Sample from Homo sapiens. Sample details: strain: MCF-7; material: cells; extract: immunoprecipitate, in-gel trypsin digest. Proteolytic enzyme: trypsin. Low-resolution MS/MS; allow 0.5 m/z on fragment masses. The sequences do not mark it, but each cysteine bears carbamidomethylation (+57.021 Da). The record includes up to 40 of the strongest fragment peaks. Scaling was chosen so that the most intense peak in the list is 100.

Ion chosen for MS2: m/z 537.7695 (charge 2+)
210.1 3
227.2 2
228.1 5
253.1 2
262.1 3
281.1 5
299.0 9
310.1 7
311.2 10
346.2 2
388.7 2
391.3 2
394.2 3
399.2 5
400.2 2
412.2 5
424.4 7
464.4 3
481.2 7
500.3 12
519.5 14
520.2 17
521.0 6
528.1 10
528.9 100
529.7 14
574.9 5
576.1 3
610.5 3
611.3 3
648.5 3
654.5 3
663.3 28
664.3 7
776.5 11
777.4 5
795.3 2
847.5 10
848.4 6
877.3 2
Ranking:
#1 (ac)-ANALYTHSR, 0.85
Mods: acetylation on the N-terminus; Formula: C46H71N15O15; Share of listed intensity explained: 68%; Cleavages seen: 7 of 8; Taxon: Homo sapiens
Matched peaks: 210.1 (b2-18) | 228.1 (b2) | 262.1 (y2) | 281.1 (b3-18) | 299.0 (b3) | 394.2 (b4-18) | 399.2 (y3) | 400.2 (y3 M+1) | 412.2 (b4) | 424.4 (y7^2+) | 481.2 (y8^2+) | 500.3 (y4) | 528.9 (p-18^2+) | 663.3 (y5) | 664.3 (y5 M+1) | 776.5 (y6) | 777.4 (y6 M+1) | 795.3 (b7-18) | 847.5 (y7) | 848.4 (y7 M+1)